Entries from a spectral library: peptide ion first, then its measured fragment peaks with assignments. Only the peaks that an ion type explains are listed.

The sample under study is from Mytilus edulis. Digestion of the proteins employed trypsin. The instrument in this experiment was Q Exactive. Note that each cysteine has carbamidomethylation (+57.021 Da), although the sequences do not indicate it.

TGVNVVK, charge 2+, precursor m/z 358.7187
72.0811  896 <immonium V>,
74.0604  999 <a1+>,
84.0810  467 <immonium K-NH3>,
87.0553  124 <immonium N>,
129.1019  621 <y1-H2O+>,
130.0860  319 <y1-NH3+>,
131.0811  229 <a2+>,
147.1124  640 <y1+>,
157.0964  77 <GV internal>,
159.0761  234 <b2+>,
186.1231  95 <VN-CO internal>,
214.1181  306 <VN internal>,
246.1802  258 <y2+>,
271.1390  297 <GVN internal>,
313.1868  173 <VNV internal>,
370.2076  179 <GVNV internal>,
459.2919  235 <y4+>,
558.3607  148 <y5+>,
615.3808  324 <y6+>
Probability: 99%

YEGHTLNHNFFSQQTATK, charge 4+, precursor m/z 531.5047
147.1125  249 <y1+>,
200.1389  235 <LN-CO internal>,
228.1333  229 <LN internal>,
230.1493  171 <y2-H2O+>,
248.1599  532 <y2+>,
265.1169  413 <a2+>,
293.1122  178 <b2+>,
319.1971  350 <y3+>,
420.2474  546 <y4+>,
476.7165  379 <b8++>,
524.7303  217 <b9-H2O++>,
525.2245  229 <b9-NH3++>,
533.7385  999 <b9++>,
548.3059  269 <y5+>,
607.2722  514 <b10++>,
659.3352  224 <y6-NH3+>,
746.3715  196 <y7-NH3+>,
763.3924  198 <y7+>,
815.3705  285 <b7+>
Probability: 99%